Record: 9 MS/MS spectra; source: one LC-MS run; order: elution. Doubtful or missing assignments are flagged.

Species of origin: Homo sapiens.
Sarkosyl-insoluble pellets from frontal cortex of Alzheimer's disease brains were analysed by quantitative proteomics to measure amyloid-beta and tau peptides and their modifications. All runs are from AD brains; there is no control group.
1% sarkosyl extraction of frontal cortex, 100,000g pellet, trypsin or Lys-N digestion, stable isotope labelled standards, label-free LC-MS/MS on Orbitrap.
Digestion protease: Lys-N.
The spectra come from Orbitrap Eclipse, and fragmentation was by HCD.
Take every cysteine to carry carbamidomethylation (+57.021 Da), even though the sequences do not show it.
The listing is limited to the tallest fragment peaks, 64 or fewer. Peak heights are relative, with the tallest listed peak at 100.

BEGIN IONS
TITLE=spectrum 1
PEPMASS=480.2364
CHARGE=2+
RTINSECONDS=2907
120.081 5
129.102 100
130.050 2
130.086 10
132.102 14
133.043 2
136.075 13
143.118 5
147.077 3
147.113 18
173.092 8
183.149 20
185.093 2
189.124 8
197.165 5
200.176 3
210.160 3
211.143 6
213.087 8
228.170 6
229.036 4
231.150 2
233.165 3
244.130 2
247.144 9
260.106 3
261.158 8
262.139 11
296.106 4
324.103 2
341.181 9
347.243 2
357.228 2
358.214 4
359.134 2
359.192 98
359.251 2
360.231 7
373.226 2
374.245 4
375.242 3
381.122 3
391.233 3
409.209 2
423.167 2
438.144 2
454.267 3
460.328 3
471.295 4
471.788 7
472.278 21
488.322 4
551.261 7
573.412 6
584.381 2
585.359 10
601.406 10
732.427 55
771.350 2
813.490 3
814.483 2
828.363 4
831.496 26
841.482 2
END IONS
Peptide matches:
- KYVCYGGL | fairly confident
- KVYCYGGL | doubtful
Protein: Succinate-semialdehyde dehydrogenase, mitochondrial (ALDH5A1, P51649)
Measured neutral mass: 958.458 Da
Explained peaks (top candidate):
ion	m/z
y1	132.102
y2	189.124
y4	409.209
b3	391.233
b4	551.261
b6	771.350
b7	828.363
b3-H2O	373.226
Imm-C(cam)	133.043
Imm-Y	136.075
Probably co-isolated: KVFLLPDK, 2+, precursor 480.30. Ions: y1 147.113, b2 228.170, y2 262.139, y3 359.192, y4 472.278, b4 488.322, y5 585.359, b5 601.406, y6 732.427, b7 813.490, y7 831.496

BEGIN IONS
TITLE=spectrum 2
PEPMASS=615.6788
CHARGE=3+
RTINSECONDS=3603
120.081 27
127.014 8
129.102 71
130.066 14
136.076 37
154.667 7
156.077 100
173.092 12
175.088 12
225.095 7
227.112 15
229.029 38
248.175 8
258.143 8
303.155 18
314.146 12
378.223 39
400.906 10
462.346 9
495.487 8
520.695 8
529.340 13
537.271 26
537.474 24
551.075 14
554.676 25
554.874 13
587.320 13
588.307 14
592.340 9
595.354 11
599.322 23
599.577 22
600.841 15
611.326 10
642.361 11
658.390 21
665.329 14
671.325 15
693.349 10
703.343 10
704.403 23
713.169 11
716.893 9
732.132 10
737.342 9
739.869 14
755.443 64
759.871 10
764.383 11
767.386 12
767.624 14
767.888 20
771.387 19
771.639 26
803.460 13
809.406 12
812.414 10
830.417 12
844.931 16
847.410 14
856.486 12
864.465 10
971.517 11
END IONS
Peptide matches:
- KGKGFSVVADTPELQRI | fairly confident
Protein: LIM and SH3 domain protein 1 (LASP1, Q14847)
Measured neutral mass: 1844.015 Da
Explained peaks:
ion	m/z
y4	529.340
y5	658.390
y6	755.443
y6++	378.223
y7	856.486
y8	971.517
b7	704.403
b6-H2O	587.320
b6-NH3	588.307
Imm-F	120.081

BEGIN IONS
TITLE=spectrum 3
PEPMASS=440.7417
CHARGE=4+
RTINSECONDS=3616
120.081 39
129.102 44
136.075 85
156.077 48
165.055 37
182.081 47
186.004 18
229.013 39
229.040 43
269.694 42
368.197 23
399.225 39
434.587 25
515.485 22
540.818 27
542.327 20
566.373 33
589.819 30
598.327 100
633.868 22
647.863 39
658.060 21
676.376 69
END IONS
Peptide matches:
- KRPAILTYHDVGLNY | fairly confident
Protein: Protein NDRG2 (NDRG2, Q9UN36)
Measured neutral mass: 1758.938 Da
Explained peaks:
ion	m/z
y1	182.081
b5	566.373
b9++	540.818
b10++	598.327
b10+++	399.225
b11++	647.863
b12++	676.376
b10-NH3++	589.819
Imm-Y	136.075

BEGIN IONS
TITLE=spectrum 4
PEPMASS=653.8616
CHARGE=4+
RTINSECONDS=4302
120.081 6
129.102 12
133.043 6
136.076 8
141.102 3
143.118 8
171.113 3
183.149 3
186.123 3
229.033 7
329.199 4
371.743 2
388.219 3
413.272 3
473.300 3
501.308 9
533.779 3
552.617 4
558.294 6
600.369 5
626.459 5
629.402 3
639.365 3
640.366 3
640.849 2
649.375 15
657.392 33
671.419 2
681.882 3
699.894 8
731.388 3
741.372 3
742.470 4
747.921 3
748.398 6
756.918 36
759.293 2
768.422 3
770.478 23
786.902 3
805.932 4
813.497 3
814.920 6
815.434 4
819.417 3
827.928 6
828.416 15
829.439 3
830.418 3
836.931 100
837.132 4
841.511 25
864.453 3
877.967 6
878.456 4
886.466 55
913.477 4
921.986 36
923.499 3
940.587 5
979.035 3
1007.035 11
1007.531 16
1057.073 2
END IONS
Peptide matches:
- KTTGLVGLAVCNTPHERLRILYT | fairly confident
Protein: NADH dehydrogenase [ubiquinone] 1 alpha subcomplex subunit 5 (NDUFA5, Q16718)
Measured neutral mass: 2611.417 Da
Explained peaks:
ion	m/z
y10++	649.375
y11++	699.894
y12++	756.918
y13++	836.931
y13+++	558.294
y14++	886.466
y15++	921.986
y17++	1007.035
b4	388.219
b5	501.308
b6	600.369
b7	657.392
b7++	329.199
b8	770.478
b9	841.511
b10	940.587
y10-NH3++	640.849
y12-H2O++	747.921
y12-NH3++	748.398
y13-H2O++	827.928
y13-NH3++	828.416
y14-NH3++	877.967
y15-NH3++	913.477
b7-NH3	640.366
a7	629.402
int. GL-CO	143.118
int. GL	171.113
Imm-C(cam)	133.043
Imm-Y	136.076
y17++ isotope	1007.531

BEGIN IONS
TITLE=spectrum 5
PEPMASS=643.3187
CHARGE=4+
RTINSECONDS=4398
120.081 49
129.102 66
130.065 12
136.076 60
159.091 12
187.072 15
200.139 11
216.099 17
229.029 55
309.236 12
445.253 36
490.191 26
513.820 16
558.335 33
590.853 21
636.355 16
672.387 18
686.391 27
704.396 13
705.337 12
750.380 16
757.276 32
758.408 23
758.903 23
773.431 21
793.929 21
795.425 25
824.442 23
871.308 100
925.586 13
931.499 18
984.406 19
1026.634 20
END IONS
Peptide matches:
- KLRLTVVDTPGYGDAINCRDCF | fairly confident
Protein: Septin-2 (SEPTIN2, Q15019)
Measured neutral mass: 2569.246 Da
Explained peaks:
ion	m/z
y5	757.276
y6	871.308
y7	984.406
b8	925.586
b9	1026.634
b9++	513.820
b11++	590.853
b12++	672.387
b14++	758.408
b15++	793.929
int. DA	187.072
int. PGYGD	490.191
Imm-F	120.081
Imm-Y	136.076

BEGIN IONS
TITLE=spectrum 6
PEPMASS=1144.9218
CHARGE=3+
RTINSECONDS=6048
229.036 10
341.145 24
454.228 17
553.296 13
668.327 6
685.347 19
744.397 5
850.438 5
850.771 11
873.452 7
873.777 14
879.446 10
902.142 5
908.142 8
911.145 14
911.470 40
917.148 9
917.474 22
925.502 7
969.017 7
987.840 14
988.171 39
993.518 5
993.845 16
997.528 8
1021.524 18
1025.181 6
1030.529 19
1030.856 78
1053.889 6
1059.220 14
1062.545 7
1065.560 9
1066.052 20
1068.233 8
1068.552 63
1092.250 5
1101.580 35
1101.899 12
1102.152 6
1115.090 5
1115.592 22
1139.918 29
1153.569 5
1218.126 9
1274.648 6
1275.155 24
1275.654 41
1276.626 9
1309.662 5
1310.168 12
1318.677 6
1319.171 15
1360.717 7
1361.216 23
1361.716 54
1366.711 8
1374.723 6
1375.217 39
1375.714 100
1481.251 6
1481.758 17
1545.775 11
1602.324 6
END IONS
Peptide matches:
- (+42.01)-AVAVGRPSNEELRNLSLSGHVGFDSLPDQLVN | tentative
Measured neutral mass: 3431.744 Da
Explained peaks:
ion	m/z
y6	685.347
b20++	1065.560
b21++	1115.090
b24++	1274.648
b26++	1374.723
y6-NH3	668.327
y24-NH3++	1318.677
y30-NH3++	1602.324
b25-NH3++	1309.662
b25-NH3++ isotope	1310.168
y24-NH3++ isotope	1319.171

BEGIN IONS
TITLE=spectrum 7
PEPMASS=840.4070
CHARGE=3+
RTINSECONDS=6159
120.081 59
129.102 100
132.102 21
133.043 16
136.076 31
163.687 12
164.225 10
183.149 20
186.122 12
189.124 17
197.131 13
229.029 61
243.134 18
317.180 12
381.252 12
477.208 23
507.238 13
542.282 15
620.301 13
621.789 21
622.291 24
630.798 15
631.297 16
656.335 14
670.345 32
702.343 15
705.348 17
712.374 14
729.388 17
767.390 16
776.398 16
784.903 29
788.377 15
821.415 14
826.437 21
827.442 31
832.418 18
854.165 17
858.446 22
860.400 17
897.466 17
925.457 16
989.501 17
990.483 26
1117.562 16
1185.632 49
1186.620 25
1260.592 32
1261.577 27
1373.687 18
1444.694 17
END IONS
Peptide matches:
- KWNTDNTLGTEIAIEDQICQGL | fairly confident
Protein: Non-selective voltage-gated ion channel VDAC2 (VDAC2, P45880)
Measured neutral mass: 2518.199 Da
Explained peaks:
ion	m/z
y1	132.102
y2	189.124
y3	317.180
y4	477.208
b7	860.400
b11	1260.592
b11++	630.798
b12	1373.687
b13	1444.694
b9-NH3++	507.238
b11-H2O++	621.789
b11-NH3++	622.291
Imm-C(cam)	133.043
b11++ isotope	631.297
Probably co-isolated: KFDLNSPWEAFPVYRQPPESL, 3+, precursor 840.76. Ions: y5 542.282, y6 670.345, y7 826.437, y8 989.501, y10 1185.632

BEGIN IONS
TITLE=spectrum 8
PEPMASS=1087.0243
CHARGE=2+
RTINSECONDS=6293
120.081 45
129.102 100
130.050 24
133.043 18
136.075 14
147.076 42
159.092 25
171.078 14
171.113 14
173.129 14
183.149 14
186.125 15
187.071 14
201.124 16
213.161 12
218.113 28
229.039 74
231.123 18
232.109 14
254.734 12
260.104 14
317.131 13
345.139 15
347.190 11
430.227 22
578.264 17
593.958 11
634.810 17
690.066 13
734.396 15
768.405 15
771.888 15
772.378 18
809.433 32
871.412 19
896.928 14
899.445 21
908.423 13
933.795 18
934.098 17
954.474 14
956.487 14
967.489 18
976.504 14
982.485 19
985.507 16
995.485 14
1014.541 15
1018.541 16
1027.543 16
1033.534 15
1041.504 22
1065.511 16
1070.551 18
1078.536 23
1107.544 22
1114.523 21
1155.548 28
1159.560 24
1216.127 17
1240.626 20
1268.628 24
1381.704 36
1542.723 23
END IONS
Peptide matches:
- KSVSQGFCFNILCVGETGLG | fairly confident
Protein: Septin-6 (SEPTIN6, Q14141)
Measured neutral mass: 2172.034 Da
Explained peaks:
ion	m/z
y4	347.190
y10	1018.541
b7	734.396
b9	1041.504
b10	1155.548
b10++	578.264
b11	1268.628
b11++	634.810
b12	1381.704
y2-H2O	171.113
a11	1240.626
precursor-NH3++	1078.536
Imm-F	120.081
Imm-C(cam)	133.043

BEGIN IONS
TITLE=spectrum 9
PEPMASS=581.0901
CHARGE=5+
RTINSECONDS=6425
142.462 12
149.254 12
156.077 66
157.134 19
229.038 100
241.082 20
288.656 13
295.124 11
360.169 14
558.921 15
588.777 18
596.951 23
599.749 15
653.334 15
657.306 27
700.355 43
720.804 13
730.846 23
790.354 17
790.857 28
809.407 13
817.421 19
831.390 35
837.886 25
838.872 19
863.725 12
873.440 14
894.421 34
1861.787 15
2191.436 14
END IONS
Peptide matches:
- (+42.01)-SELEKAMVALIDVFHQYSGREGDKH | fairly confident
Protein: Protein S100-B (S100B, P04271)
Measured neutral mass: 2900.414 Da
Explained peaks:
ion	m/z
y1	156.077
y10++	588.777
y11++	657.306
y12++	730.846
y14++	837.886
y14+++	558.921
y15++	894.421
b6	700.355
b7	831.390
b23+++	873.440
b2-H2O	241.082